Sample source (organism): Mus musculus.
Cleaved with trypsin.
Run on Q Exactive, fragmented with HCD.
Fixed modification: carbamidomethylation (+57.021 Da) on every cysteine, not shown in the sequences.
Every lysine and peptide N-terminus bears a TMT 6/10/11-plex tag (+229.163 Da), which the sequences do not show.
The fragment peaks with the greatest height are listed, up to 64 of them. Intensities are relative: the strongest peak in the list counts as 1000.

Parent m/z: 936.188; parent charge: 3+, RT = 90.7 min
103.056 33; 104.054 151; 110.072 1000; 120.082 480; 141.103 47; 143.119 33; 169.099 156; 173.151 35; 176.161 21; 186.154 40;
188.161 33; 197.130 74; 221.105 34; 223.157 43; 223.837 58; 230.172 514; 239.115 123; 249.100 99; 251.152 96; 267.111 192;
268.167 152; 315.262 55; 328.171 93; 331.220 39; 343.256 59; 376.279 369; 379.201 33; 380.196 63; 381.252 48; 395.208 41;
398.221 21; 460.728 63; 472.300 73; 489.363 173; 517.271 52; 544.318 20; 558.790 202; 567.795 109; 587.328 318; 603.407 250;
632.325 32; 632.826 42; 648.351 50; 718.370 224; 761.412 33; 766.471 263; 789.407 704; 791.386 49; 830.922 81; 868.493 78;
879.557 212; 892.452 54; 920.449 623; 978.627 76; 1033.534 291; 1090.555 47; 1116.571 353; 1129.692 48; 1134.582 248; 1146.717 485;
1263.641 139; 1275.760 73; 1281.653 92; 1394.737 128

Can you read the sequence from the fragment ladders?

Since the precursor at m/z 936.188 has charge 3+, its neutral mass is 2805.542 Da.

y ladder from the C-terminus, baseline water + proton = 19.018:
y1 376.279: +357.261 = K(+229.16)
y2 489.363: +113.084 = L/I
y3 603.407: +114.044 = N
y4 766.471: +163.064 = Y
y5 879.557: +113.086 = L/I
y6 978.627: +99.070 = V
y8 1146.717: +168.090 = a gap that could be A + P
y9 1275.760: +129.043 = E
Difference between MH+ and the last y ion: 1530.79 = a gap that this step does not resolve

From a start of one proton (1.007), the b ions read from the N-terminal end:
b1 343.256: +342.249 = L/I with the terminal +229.16
b2 472.300: +129.044 = E
b3 587.328: +115.028 = D
b4 718.370: +131.042 = M
b5 789.407: +71.037 = A
b6 920.449: +131.042 = M
b7 1033.534: +113.085 = L/I
b8 1134.582: +101.048 = T
b9 1281.653: +147.071 = F
b10 1394.737: +113.084 = L/I

Given the precursor mass, the b ion at 1394.737 and the y ion at 1275.760 break bonds that are 137.06 apart: H

Reading, N- to C-terminus: LEDMAMLTFLHE<gap 168.090>VLYNLK (unresolved stretches are given as masses). I and L are not distinguished.

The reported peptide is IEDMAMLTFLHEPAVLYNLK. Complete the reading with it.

The gap of 168.090 is PA, calculated 168.090.
The peptide's calculated mass is 2805.521 Da.

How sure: 90%
Fragment annotation: immonium M = 104.05; immonium H = 110.07; immonium F = 120.08; int(PA-CO) = 141.10; int(PA) = 169.10; int(LH-CO) = 223.16; tag ion = 230.17; int(HE-CO) = 239.12; int(HE-H2O) = 249.10; int(LH) = 251.15; int(HE) = 267.11; int(PAV) = 268.17; a1 = 315.26; b1 = 343.26; y1 = 376.28; int(LHE) = 380.20; int(PAVL) = 381.25; int(FLH) = 398.22; b2 = 472.30; y2 = 489.36; int(PAVLY) = 544.32; b3 = 587.33; y3 = 603.41; b4 = 718.37; a5 = 761.41; y4 = 766.47; b5 = 789.41; b12++ = 830.92; y5 = 879.56; a6 = 892.45; b6 = 920.45; y6 = 978.63; b7 = 1033.53; b8-H2O = 1116.57; y8-NH3 = 1129.69; b8 = 1134.58; y8 = 1146.72; b9-H2O = 1263.64; y9 = 1275.76; b9 = 1281.65; b10 = 1394.74